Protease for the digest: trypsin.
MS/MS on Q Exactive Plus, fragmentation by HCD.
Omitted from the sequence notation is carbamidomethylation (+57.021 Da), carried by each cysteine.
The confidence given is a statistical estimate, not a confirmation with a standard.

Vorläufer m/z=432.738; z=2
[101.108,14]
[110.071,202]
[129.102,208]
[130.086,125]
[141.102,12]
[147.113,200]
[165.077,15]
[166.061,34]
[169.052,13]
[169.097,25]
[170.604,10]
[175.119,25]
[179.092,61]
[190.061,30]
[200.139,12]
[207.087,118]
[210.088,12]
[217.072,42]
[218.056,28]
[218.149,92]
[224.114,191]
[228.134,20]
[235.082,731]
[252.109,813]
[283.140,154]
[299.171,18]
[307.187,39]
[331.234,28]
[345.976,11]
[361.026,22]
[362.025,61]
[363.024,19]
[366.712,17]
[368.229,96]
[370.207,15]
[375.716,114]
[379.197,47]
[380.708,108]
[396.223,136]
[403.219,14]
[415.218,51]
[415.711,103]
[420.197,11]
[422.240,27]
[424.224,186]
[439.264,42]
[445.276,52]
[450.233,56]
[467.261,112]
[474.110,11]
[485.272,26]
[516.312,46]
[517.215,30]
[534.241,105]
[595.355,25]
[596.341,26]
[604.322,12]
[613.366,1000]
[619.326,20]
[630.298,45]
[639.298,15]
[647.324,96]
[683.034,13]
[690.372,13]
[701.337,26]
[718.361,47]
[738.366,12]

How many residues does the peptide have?
The peptide has 8 residues.

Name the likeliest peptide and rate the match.
NHPANLAK
Probability correct: 99%
Lower-ranked matches: -

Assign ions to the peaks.
y1+	147.113
y2+	218.149
y3+	331.234
y4+	445.276
y5+	516.312
y6+	613.366
y6++	307.187
y7++	375.716
b2+	252.109
b4+	420.197
b5+	534.241
b6+	647.324
b7+	718.361
y1-H2O+	129.102
y1-NH3+	130.086
y2-H2O+	200.139
y6-NH3+	596.341
b2-NH3+	235.082
b5-NH3+	517.215
b6-NH3+	630.298
b7-NH3+	701.337
a2+	224.114
a6+	619.326
prec-NH3++	424.224
internal PA-CO	141.102
internal PA	169.097
internal NL	228.134
internal PAN	283.140
internal ANL	299.171
internal ANLA	370.207
internal PANL	396.223
internal PANLA	467.261
K immonium	101.108
H immonium	110.071

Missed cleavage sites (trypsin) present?
No, none.

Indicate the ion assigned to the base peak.
Ion y6+ is the peak at m/z 613.366: the last 6 residues (PANLAK), charge 1+.

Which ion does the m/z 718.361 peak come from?
The ion b7+ gives the peak at m/z 718.361; it corresponds to the first 7 residues (NHPANLA), charge 1+.

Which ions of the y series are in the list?
y1, y2, y3, y4, y5, y6 and y7.